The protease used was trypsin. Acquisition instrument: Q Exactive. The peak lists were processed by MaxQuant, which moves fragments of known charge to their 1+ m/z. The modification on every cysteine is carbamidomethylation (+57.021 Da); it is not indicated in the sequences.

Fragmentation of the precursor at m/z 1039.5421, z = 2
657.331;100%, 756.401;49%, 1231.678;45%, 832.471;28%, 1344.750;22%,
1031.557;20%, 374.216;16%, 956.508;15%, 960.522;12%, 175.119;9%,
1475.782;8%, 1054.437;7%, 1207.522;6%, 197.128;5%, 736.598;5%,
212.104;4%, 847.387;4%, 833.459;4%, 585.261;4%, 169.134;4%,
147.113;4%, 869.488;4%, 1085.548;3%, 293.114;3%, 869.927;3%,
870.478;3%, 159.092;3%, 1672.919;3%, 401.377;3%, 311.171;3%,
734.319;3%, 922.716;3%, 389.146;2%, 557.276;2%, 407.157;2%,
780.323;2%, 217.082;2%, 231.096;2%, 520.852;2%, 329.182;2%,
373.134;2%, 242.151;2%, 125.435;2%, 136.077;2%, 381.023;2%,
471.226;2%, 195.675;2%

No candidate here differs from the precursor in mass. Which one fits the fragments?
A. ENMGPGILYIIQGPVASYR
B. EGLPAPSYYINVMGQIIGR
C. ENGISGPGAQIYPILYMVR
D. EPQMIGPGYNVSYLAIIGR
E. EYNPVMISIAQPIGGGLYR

E
The b and y ion matches total 1 for A, 1 for B, 1 for C, 1 for D and 11 for E.

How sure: 99%
What each peak is:
m/z 1231.678: y12+
m/z 832.471: y8+
m/z 1344.750: y13+
m/z 1031.557: y10+
m/z 960.522: y9+
m/z 175.119: y1+
m/z 1475.782: y14+
m/z 847.387: b7+
m/z 585.261: b5-H2O+
m/z 293.114: b2+
m/z 311.171: internal NPV
m/z 734.319: b6+
m/z 389.146: b3-H2O+
m/z 407.157: b3+
m/z 136.077: imm(Y)